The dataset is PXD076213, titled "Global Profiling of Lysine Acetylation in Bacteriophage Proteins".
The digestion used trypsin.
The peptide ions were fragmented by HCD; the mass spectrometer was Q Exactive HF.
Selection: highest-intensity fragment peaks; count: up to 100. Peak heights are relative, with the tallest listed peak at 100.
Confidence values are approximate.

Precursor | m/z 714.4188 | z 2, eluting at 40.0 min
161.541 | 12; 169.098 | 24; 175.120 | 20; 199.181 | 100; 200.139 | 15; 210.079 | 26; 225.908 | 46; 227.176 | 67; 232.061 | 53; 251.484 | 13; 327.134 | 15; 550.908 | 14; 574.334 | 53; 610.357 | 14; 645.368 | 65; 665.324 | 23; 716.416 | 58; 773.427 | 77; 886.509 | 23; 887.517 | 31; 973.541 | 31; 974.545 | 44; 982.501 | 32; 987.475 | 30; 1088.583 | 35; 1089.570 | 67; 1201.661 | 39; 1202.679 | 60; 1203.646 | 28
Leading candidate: LLLDSLQAGASLAR
ID confidence: confident
Modified residues: none
Monoisotopic mass: 1426.8144 Da
Error: +6.1 ppm
Intensity explained: 46%
Precursor neutral mass: 1426.823 Da
Assignments: y1 (175.120) | a2 (199.181) | b2 (227.176) | y6 (574.334) | y7 (645.368) | y8 (773.427) | y9 (886.509) | y10 (973.541) | y11 (1088.583) | y12 (1201.661)